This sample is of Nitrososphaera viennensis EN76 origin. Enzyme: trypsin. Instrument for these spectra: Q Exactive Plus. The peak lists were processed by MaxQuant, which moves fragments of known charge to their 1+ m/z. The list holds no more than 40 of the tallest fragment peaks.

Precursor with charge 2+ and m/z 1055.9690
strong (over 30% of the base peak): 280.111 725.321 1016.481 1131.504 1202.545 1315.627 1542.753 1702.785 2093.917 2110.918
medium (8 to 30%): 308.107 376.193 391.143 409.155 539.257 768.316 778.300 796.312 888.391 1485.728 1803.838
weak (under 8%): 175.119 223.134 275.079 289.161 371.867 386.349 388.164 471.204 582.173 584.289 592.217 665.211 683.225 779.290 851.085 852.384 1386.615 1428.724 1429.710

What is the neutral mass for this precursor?
2109.923 Da, calculated as (m/z − 1.00728) × 2.

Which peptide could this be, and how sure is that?
* C[Carbamidomethyl]FTC[Carbamidomethyl]GGLIADKYGEYSNR 99%

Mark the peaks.
y_1 = 175.12; y_2 = 289.16; y_3 = 376.19; y_4 = 539.26; y_6 = 725.32; y_7 = 888.39; y_8 = 1016.48; y_9 = 1131.50; y_10 = 1202.55; y_11 = 1315.63; y_12 = 1428.72; y_13 = 1485.73; y_14 = 1542.75; y_15 = 1702.79; y_16 = 1803.84; b_2 = 308.11; b_3 = 409.16; b_6 = 683.23; b_7 = 796.31; b_12 = 1386.62; b_3-H2O = 391.14; b_6-H2O = 665.21; b_7-H2O = 778.30; a_2 = 280.11; a_7 = 768.32; prec = 2110.92; internal C[Carbamidomethyl]GG = 275.08; internal C[Carbamidomethyl]GGL = 388.16

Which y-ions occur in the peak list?
y1, y2, y3, y4, y6, y7, y8, y9, y10, y11, y12, y13, y14, y15 and y16.

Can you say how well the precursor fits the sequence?
A theoretical m/z of 1055.9697 puts the error at -0.6 ppm.

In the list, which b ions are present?
b2, b3, b6, b7 and b12.